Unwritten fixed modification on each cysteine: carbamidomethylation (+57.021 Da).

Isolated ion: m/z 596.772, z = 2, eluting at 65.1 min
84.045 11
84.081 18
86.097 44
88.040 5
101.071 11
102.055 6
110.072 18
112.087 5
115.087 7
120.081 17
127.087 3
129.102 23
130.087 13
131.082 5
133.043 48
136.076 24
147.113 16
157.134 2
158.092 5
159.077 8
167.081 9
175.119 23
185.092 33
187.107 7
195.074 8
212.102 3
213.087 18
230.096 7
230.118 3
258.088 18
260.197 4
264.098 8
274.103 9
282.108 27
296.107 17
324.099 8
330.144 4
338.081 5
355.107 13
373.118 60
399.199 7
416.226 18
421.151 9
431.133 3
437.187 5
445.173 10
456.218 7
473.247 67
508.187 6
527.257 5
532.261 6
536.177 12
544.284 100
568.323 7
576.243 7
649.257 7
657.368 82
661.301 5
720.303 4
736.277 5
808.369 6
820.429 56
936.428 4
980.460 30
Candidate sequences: {"DPCYLAGPGSR": 0.99}
PTMs: only the fixed ones
Calculated mass: 1191.5343 Da
Share of listed intensity explained: 72%
Backbone bonds with an ion: 7 of 10
Source protein: Protein Shroom3 (SHROOM3, Q8TF72)
Species: Homo sapiens
Stretches of unproven order: D1-P2, P8-S10
Annotation: 86.097 (Imm-L/I); 88.040 (a_1); 112.087 (Imm-R-NH3); 133.043 (Imm-C(cam)); 136.076 (Imm-Y); 158.092 (y_1-NH3); 175.119 (y_1); 185.092 (a_2); 195.074 (b_2-H2O); 212.102 (int. GPG); 213.087 (b_2); 230.096 (int. PC-CO); 258.088 (int. PC); 296.107 (int. CY-CO); 324.099 (int. CY); 355.107 (b_3-H2O); 373.118 (b_3); 399.199 (y_4-NH3); 416.226 (y_4); 421.151 (int. PCY); 437.187 (int. CYL); 456.218 (y_5-NH3); 473.247 (y_5); 508.187 (a_4); 527.257 (y_6-NH3); 536.177 (b_4); 544.284 (y_6); 657.368 (y_7); 720.303 (b_6); 820.429 (y_8); 980.460 (y_9)

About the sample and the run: This sample is of Homo sapiens origin. The sample: material: cell line; strain: OVKATE. The peptides result from digestion with trypsin. Ion dissociation was performed by HCD.